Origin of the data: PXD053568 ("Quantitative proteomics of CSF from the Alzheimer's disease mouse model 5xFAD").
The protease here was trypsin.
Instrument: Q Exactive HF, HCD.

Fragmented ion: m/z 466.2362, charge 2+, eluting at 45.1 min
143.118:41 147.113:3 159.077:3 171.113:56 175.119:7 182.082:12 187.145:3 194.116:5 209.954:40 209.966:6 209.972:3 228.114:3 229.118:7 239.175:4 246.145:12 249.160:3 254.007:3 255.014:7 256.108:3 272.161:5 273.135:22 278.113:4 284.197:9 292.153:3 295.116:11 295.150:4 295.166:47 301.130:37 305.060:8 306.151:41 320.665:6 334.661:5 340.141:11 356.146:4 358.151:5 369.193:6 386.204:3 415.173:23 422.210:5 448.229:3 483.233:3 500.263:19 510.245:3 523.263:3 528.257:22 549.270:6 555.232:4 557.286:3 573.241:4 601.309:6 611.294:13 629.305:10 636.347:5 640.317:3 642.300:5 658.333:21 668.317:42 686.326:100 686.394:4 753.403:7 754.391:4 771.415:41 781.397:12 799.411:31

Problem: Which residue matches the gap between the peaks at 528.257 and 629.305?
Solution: The residue mass of threonine (T) is 101.048, which matches the gap of 101.048.

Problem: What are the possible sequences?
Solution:
#1 HYGGLTGLN	99%

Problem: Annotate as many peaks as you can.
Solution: 686.326 b7; 171.113 int. GL; 668.317 b7-H2O; 306.151 b6-H2O^2; 771.415 a8; 143.118 int. GL-CO; 301.130 b2; 799.411 b8; 415.173 b4; 528.257 b5; 273.135 a2; 658.333 a7; 500.263 a5; 611.294 b6-H2O; 781.397 b8-H2O; 246.145 y2; 340.141 b3-H2O; 629.305 b6; 229.118 y2-NH3; 601.309 a6; 272.161 int. GLT; 334.661 b7-H2O^2; 358.151 b3; 278.113 int. YGG; 386.204 y4-H2O; 510.245 b5-H2O; 159.077 int. TG

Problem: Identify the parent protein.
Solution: Phosphoglycerate mutase 2 (Pgam2, O70250), residues 91 to 99 (shared; other genes: 1).

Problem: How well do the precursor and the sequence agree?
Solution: Since the calculated m/z is 466.2352, the error works out to +2.1 ppm.